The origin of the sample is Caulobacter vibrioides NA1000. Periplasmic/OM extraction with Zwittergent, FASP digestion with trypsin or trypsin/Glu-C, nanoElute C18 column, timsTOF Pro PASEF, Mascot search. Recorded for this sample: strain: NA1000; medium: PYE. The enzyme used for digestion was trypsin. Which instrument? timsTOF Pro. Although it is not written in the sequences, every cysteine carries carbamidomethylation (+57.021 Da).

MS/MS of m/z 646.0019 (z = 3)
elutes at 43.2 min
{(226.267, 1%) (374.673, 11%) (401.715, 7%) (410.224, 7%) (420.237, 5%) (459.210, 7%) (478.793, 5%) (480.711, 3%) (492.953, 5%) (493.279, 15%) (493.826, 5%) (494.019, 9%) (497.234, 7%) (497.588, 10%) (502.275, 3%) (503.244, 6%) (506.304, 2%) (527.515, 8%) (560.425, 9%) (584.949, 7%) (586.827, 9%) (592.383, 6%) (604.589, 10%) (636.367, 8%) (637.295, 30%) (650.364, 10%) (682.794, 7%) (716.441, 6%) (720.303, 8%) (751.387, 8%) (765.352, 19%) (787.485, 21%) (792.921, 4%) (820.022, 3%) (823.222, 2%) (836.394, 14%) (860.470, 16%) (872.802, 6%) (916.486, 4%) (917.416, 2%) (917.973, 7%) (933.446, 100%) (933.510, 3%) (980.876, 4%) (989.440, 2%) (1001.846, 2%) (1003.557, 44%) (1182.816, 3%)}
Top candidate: TDPAIHALLAPAQAEFDR, 90%
PTMs: none
Elemental formula: C86H134N24O27
Monoisotopic mass: 1934.9850 Da
Precursor mass error: -0.6 ppm
Explained intensity: 58%
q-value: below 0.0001
Measured neutral mass: 1934.984 Da
Order taken from the database: P3-L8, L9-A10, A14-R18
Peak labels:
{(226.267, 1%)(?) (374.673, 11%)(y6-17^2) (401.715, 7%)(?) (410.224, 7%)(b8^2) (420.237, 5%)(?) (459.210, 7%)(?) (478.793, 5%)(?) (480.711, 3%)(?) (492.953, 5%)(?) (493.279, 15%)(b10-18^2) (493.826, 5%)(?) (494.019, 9%)(?) (497.234, 7%)(int(PAQAE)) (497.588, 10%)(?) (502.275, 3%)(b10^2) (503.244, 6%)(?) (506.304, 2%)(?) (527.515, 8%)(?) (560.425, 9%)(?) (584.949, 7%)(?) (586.827, 9%)(?) (592.383, 6%)(?) (604.589, 10%)(?) (636.367, 8%)(?) (637.295, 30%)(y5) (650.364, 10%)(b13^2) (682.794, 7%)(?) (716.441, 6%)(?) (720.303, 8%)(?) (751.387, 8%)(?) (765.352, 19%)(y6) (787.485, 21%)(?) (792.921, 4%)(?) (820.022, 3%)(?) (823.222, 2%)(?) (836.394, 14%)(y7) (860.470, 16%)(y16^2) (872.802, 6%)(?) (916.486, 4%)(?) (917.416, 2%)(?) (917.973, 7%)(y17^2) (933.446, 100%)(y8) (933.510, 3%)(?) (980.876, 4%)(?) (989.440, 2%)(?) (1001.846, 2%)(?) (1003.557, 44%)(b10) (1182.816, 3%)(?)}